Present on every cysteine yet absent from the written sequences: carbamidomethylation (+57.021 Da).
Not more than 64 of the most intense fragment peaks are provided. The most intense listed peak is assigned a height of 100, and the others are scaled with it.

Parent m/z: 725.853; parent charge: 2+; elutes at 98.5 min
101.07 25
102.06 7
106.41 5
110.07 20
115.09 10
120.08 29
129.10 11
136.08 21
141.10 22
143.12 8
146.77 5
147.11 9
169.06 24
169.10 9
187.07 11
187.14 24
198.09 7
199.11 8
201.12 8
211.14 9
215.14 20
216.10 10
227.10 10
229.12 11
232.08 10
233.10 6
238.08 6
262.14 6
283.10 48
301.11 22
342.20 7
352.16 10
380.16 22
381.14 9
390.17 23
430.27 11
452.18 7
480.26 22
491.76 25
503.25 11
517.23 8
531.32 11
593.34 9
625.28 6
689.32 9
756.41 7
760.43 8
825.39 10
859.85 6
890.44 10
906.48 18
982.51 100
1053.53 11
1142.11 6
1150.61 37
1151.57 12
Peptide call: EGNPAPEYIWFK
Match confidence: 90%
PTMs: none
Elemental formula: C70H95N15O19
Calculated mass: 1449.6929 Da
Share of listed intensity explained: 57%
Bonds covered: 8 of 11
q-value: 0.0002
Protein's organism: Mus musculus
Interpreted peaks:
- 102.06: a1
- 120.08: imm. F
- 129.10: y1-H2O
- 136.08: imm. Y
- 141.10: internal-PA-CO
- 147.11: y1
- 169.06: b2-H2O
- 169.10: internal-PA
- 187.07: b2
- 199.11: internal-PE-CO
- 227.10: internal-PE
- 283.10: b3-H2O
- 301.11: b3
- 380.16: b4-H2O
- 381.14: b4-NH3
- 390.17: internal-PEY
- 452.18: b5-NH3
- 480.26: y3
- 491.76: y7^2+
- 503.25: internal-PEYI
- 593.34: y4
- 756.41: y5
- 982.51: y7
- 1053.53: y8

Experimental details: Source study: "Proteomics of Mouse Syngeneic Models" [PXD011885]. Organism: Mus musculus. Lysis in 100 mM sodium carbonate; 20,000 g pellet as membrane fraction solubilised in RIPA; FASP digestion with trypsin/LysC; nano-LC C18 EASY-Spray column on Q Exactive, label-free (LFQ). Proteolysis: trypsin. Instrument and fragmentation method: Q Exactive, HCD.